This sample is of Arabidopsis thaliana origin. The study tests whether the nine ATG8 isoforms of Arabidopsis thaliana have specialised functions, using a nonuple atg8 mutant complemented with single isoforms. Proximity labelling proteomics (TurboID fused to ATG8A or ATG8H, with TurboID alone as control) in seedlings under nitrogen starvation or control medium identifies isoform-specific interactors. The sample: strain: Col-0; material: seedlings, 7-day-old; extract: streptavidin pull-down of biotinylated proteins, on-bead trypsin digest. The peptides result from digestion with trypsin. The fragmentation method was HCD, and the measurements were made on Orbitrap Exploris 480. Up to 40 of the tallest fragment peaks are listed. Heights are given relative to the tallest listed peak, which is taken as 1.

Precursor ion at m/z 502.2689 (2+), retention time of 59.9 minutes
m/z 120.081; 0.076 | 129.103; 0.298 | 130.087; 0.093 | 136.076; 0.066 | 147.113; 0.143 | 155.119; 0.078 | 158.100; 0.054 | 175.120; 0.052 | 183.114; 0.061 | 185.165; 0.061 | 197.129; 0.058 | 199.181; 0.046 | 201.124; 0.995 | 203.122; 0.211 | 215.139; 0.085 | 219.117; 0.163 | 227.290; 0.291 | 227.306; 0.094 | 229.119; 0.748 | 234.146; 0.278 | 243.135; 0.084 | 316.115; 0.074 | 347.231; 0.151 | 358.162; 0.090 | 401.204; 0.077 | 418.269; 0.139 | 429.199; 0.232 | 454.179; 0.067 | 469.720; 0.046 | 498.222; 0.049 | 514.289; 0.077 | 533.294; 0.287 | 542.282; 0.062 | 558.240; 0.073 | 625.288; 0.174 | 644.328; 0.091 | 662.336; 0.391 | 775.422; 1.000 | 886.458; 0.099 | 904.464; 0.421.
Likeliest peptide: VELEDALSK
Confidence: 99%
Elemental formula: C43H74N10O17; Intensity explained: 75%; Backbone bonds with an ion: 8 of 8
Matched peaks: 147.113 is y1 +K, 234.146 is y2 +S, 347.231 is y3 +L, 418.269 is y4 +A, 533.294 is y5 +D, 662.336 is y6 +E, 775.422 is y7 +L, 904.464 is y8 +E, 229.119 is b2 +VE, 129.103 is y1-H2O, 130.087 is y1-NH3, 644.328 is y6-H2O, 886.458 is y8-H2O, 201.124 is a2, 215.139 is internal EL-CO, 243.135 is internal EL, 316.115 is internal EDA, 358.162 is internal LED, 429.199 is internal LEDA